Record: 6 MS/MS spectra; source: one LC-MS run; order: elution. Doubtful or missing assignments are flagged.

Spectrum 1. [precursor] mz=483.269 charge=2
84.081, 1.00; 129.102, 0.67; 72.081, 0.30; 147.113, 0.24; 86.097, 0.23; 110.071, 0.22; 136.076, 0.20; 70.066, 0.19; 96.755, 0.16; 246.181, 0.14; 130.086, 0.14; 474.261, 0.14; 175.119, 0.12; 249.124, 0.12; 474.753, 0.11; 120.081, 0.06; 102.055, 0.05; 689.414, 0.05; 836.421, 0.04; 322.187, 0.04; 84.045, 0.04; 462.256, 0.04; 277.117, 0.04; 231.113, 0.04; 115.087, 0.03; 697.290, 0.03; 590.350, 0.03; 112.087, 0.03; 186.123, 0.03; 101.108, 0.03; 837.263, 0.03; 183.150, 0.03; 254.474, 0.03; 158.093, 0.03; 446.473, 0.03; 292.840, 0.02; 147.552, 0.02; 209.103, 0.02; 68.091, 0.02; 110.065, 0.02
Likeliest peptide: EFVKSEVK 85%; else anything else 15%
Explained intensity: 66%; Bond coverage: 5 of 7; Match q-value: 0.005
What each peak is: y1 147.113; y2 246.181; y4 462.256; y5 590.350; y6 689.414; b2 277.117; y1-18 129.102; y1-17 130.086; a1 102.055; a2 249.124; prec-18^2+ 474.261; prec-17^2+ 474.753; V immonium 72.081; E-18 immonium 84.045; K-17 immonium 84.081; K immonium 101.108; F immonium 120.081

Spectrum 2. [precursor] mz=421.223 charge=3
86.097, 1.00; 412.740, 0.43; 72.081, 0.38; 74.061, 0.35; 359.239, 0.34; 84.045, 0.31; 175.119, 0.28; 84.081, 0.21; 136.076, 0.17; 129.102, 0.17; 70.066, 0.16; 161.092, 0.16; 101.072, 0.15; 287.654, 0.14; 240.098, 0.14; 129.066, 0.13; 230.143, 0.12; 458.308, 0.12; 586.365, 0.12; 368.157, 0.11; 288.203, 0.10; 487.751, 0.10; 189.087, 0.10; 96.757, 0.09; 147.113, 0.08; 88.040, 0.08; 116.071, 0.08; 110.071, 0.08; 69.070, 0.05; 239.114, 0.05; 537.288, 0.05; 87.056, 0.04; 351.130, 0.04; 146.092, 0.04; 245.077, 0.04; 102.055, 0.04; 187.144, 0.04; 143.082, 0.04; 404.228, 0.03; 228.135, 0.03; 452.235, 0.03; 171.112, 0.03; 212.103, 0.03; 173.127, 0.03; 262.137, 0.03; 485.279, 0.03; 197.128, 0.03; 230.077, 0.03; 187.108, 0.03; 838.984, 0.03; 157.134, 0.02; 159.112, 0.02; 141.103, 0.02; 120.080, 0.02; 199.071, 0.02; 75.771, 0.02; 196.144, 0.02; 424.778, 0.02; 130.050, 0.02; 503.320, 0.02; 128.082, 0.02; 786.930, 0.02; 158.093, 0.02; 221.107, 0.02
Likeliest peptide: TSVATIDDQRR 50%; else anything else 50%
What each peak is: y1 175.119; y3^2+ 230.143; y4^2+ 287.654; y7^2+ 452.235; y8^2+ 487.751; y9^2+ 537.288; b2 189.087; y1-17 158.093; a1 74.061; a2 161.092; int(SV-28) 159.112; int(VA) 171.112; int(SV) 187.108; V immonium 72.081; Q-17 immonium 84.045; L/I immonium 86.097; D immonium 88.040; Q immonium 101.072

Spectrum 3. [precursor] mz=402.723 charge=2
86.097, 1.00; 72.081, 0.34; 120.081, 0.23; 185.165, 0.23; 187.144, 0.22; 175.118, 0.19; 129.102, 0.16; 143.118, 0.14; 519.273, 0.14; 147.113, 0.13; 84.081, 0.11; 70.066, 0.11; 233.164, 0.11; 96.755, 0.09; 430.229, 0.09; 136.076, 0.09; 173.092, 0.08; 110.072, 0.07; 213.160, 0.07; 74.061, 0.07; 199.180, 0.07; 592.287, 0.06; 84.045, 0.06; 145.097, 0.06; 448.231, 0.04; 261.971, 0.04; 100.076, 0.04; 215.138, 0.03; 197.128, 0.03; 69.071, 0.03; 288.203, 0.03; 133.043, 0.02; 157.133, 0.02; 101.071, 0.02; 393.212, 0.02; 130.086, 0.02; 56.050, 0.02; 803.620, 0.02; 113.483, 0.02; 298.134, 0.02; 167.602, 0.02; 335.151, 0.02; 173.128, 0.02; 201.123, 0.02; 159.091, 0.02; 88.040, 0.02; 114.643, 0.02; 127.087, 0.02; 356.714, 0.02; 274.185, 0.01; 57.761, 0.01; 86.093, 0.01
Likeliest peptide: VLSGLC[Carbamidomethyl]R 35%; else anything else 65%
What each peak is: y1 175.118; y2 335.151; y3 448.231; y5 592.287; b2 213.160; a2 185.165; int(LS-28) 173.128; int(LS) 201.123; V immonium 72.081; L/I immonium 86.097; C(cam) immonium 133.043

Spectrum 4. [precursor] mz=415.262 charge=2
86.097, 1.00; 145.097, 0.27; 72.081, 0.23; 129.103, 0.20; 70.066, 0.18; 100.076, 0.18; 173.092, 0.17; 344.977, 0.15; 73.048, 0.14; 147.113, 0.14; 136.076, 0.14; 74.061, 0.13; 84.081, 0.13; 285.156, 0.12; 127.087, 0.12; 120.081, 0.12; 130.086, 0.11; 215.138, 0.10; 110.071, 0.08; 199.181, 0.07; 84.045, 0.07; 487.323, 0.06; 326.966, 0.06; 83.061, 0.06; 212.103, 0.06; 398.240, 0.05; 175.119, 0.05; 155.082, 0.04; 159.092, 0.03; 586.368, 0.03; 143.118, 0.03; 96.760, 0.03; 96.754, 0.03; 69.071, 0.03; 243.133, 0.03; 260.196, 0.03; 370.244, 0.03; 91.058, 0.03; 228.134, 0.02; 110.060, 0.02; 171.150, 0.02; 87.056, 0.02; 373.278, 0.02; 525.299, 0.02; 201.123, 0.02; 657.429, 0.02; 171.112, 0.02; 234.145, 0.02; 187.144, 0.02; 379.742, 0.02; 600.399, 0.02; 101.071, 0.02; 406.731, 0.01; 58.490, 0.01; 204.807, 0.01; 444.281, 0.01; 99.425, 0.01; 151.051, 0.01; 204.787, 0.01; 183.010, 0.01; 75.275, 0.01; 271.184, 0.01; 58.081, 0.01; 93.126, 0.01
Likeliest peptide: ATGINIIK 98%
Explained intensity: 53%; Bond coverage: 6 of 7; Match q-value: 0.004
What each peak is: y1 147.113; y2 260.196; y3 373.278; y4 487.323; y6 657.429; y7^2+ 379.742; b2 173.092; y1-18 129.103; y1-17 130.086; b2-18 155.082; b3-18 212.103; a2 145.097; int(GIN) 285.156; int(GINI) 398.240; T immonium 74.061; K-17 immonium 84.081; L/I immonium 86.097; N immonium 87.056

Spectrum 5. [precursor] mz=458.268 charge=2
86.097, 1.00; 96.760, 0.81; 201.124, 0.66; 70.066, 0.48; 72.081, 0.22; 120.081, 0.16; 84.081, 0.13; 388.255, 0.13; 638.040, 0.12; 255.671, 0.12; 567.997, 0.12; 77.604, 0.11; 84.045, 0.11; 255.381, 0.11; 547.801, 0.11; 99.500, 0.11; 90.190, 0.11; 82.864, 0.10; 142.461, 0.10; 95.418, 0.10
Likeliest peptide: no reliable match

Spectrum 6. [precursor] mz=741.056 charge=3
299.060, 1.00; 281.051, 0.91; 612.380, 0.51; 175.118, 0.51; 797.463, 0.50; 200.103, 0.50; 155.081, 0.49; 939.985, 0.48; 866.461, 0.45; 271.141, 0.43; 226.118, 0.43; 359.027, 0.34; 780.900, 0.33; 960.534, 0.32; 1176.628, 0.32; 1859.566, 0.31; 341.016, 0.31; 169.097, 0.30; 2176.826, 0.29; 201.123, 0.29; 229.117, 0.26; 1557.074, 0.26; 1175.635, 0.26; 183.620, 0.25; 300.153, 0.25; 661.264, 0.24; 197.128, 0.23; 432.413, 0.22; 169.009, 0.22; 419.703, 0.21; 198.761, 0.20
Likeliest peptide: no reliable match

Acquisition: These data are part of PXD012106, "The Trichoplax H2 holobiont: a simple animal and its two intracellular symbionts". The sample was prepared from Trichoplax sp. H2. FASP digestion of pooled Trichoplax (10 or 30 animals), 0.8-3 ug peptide, nanoLC 75 cm C18 column with 460 min gradient, Q Exactive Plus. Experimental condition: material: whole animals. The digest was prepared with trypsin. Fragmentation type: HCD.